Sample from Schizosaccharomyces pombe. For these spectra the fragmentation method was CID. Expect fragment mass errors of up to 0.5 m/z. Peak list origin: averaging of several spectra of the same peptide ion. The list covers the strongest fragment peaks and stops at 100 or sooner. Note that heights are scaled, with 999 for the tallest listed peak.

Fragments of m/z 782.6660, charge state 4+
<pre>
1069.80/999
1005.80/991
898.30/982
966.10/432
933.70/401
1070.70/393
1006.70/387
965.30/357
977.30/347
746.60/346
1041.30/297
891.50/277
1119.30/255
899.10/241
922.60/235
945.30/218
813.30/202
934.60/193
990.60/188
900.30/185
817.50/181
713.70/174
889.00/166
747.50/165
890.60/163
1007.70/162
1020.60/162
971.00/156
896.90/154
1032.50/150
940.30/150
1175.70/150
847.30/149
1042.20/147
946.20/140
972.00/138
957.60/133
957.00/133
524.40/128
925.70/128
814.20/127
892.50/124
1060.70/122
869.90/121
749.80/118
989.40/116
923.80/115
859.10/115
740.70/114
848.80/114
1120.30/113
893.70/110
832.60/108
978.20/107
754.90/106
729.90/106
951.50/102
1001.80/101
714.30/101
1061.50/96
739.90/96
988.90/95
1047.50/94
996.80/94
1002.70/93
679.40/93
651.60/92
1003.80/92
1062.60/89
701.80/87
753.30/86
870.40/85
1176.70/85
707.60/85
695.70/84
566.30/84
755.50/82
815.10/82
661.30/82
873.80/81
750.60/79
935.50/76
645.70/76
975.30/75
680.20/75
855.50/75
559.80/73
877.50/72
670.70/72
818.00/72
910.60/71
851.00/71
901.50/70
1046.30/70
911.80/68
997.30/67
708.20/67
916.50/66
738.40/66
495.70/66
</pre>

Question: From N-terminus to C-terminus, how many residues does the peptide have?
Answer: The peptide has 30 residues.

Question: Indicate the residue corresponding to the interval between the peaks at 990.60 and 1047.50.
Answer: The gap comes to 56.90. The residue that fits is glycine (G), residue mass 57.02.

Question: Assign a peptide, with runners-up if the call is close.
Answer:
* YAESDIVIVGAGSAGLTAAYYIGTRRPDLK (secure, 99%)

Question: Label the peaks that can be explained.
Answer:
  566.30 b5
  661.30 b6-18
  679.40 b6
  746.60 y22^3
  891.50 b8
  892.50 b8+i
  898.30 y16^2
  933.70 y17^2
  965.30 y28^3
  977.30 y18^2
  990.60 b9
  1005.80 y19^2
  1041.30 y20^2
  1047.50 b10
  1069.80 y21^2
  1119.30 y22^2
  1175.70 y23^2 or b12

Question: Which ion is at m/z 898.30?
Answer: mz=898.30; ion=y16^2; description=the last 16 residues (GLTAAYYIGTRRPDLK), charge 2+

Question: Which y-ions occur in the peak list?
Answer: y16, y17, y18, y19, y20, y21, y22 and y28.

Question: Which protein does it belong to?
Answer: Thiamine thiazole synthase (thi2, P40998), residues 74 to 103.

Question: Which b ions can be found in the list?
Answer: b5, b6, b8, b9 and b10.